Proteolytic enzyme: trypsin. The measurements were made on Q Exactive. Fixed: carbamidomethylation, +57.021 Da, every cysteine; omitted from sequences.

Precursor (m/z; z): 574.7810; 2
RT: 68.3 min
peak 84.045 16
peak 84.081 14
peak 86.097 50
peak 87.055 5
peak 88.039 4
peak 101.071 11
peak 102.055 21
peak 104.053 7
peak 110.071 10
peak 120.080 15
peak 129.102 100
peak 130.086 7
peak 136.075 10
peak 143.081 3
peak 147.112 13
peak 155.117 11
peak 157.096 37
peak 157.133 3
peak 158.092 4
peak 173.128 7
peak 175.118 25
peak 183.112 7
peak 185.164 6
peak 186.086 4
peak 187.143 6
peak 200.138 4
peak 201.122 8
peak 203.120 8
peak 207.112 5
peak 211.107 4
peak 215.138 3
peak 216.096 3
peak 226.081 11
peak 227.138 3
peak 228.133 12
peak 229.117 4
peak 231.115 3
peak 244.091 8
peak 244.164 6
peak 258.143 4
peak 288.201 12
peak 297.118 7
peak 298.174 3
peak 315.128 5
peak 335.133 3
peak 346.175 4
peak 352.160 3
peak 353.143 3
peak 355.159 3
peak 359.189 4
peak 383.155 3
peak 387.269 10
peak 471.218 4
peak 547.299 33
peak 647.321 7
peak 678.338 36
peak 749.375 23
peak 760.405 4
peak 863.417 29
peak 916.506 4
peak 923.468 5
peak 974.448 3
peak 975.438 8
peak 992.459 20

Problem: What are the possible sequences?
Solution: GVENAMCVLR
Assignment confidence: confident, 99%

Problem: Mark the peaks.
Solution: 175.12 [y1], 288.20 [y2], 387.27 [y3], 547.30 [y4], 678.34 [y5], 749.38 [y6], 863.42 [y7], 992.46 [y8], 157.10 [b2], 471.22 [b5], 158.09 [y1-NH3], 975.44 [y8-NH3], 383.16 [b4-NH3], 129.10 [a2], 258.14 [a3], 186.09 [internal-NA], 201.12 [internal-VE-CO], 211.11 [internal-VE-H2O], 216.10 [internal-EN-CO], 226.08 [internal-EN-H2O], 229.12 [internal-VE], 244.09 [internal-EN], 297.12 [internal-ENA-H2O], 315.13 [internal-ENA], 84.05 [E-H2O immonium], 86.10 [L/I immonium], 87.06 [N immonium], 102.06 [E immonium], 104.05 [M immonium]

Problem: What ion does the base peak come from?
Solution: The ion observed at m/z 129.102 is a2. It represents the first 2 residues (GV), charge 1+, minus CO.

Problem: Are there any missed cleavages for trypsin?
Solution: Missed cleavages: none.